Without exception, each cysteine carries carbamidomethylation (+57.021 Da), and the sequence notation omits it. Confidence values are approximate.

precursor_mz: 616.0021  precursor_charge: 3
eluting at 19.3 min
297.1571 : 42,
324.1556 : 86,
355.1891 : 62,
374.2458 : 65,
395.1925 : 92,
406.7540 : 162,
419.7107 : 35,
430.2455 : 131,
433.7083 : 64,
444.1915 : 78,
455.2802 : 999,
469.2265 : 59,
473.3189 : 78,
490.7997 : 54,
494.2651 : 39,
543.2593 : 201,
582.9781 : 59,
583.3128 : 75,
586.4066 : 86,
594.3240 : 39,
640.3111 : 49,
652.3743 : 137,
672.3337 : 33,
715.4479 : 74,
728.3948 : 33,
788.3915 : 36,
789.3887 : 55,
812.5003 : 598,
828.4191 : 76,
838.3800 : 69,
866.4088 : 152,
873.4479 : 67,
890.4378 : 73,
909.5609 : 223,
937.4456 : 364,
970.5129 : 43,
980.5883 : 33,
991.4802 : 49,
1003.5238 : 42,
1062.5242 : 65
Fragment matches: y8++ at 455.2802 | y7 at 812.5003 | b9 at 937.4456 | y8 at 909.5609 | b5 at 543.2593 | y7++ at 406.7540 | b8 at 866.4088 | y12++ at 652.3743 | int(PPEA) at 395.1925 | int(PPE) at 324.1556 | y5 at 586.4066 | y4 at 473.3189 | int(PAQM[Oxidation]) at 444.1915 | y16+++ isotope at 583.3128 | y6 at 715.4479 | b9-CH4SO at 873.4479 | y3 at 374.2458 | y16+++ at 582.9781 | y9++ at 490.7997 | b6 at 640.3111 | int(PAQ) at 297.1571 | y9 at 980.5883
Peptide call: VPAQM[Oxidation]PPEAPPELVAKR, secure
Mods: oxidation on M5
Intensity explained: 79%
Bond coverage: 10 of 16
Protein's organism: Myxococcus xanthus
Precursor neutral mass: 1844.984 Da
Residues the ladder does not order: P2-M5, P7-E8, A15-R17

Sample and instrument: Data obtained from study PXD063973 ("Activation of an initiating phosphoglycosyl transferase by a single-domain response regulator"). Source species: Myxococcus xanthus DK 1622. Sample details: strain: DK1622 background; material: cells. The peptides result from digestion with trypsin. Peptides were fragmented with HCD and the spectra were recorded on Orbitrap Exploris 480.